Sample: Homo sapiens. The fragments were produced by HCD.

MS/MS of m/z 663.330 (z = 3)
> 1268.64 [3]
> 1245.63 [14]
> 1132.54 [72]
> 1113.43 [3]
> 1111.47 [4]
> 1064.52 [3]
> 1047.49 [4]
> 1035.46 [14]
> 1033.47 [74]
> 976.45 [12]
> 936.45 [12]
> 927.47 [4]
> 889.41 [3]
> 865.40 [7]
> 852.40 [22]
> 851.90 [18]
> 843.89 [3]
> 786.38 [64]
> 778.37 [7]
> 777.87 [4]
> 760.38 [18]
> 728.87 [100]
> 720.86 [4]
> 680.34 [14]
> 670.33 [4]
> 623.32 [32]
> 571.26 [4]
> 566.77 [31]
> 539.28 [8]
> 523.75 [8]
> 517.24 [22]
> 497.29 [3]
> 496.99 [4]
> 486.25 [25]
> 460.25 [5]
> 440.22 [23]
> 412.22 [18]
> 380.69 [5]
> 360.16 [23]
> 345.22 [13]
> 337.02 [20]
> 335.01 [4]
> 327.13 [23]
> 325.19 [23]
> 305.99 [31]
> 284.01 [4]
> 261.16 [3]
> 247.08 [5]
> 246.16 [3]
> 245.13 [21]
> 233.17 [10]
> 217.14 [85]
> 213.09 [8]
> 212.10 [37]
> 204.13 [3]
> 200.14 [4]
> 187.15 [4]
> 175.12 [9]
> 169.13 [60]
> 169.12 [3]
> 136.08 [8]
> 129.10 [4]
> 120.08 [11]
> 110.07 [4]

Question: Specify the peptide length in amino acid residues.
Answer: Number of residues: 17.

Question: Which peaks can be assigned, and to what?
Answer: y(1) +R = 175.12, y(2) +A = 246.16, y(3) +V = 345.22, y(4) +D = 460.25, y(5) +Y = 623.32, y(6) +H = 760.38, y(6)++ = 380.69, y(8) +SE = 976.45, y(9) +G = 1033.47, y(9)++ = 517.24, y(10) +V = 1132.54, y(10)++ = 566.77, y(11) +I = 1245.63, y(12)++ +N = 680.34, y(13)++ +P = 728.87, y(14)++ +D = 786.38, y(14)-NH3++ = 777.87, internal PN = 212.10, internal DP = 213.09, internal PNI = 325.19, internal DPN = 327.13, internal DPNI = 440.22, imm. H = 110.07, imm. Y = 136.08, y(14)-NH3++ isotope = 778.37

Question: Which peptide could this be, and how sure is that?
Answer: {"RIM[Oxidation]DPNIVGSEHYDVAR": "confident"}

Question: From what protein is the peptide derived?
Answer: ATP synthase F(1) complex subunit beta, mitochondrial (ATP5F1B, P06576), residues 406 to 422.

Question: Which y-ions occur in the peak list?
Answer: y1, y2, y3, y4, y5, y6, y8, y9, y10, y11, y12, y13 and y14.

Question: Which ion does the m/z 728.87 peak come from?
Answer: m/z 728.87 is due to y(13)++, that is, the last 13 residues (PNIVGSEHYDVAR), charge 2+.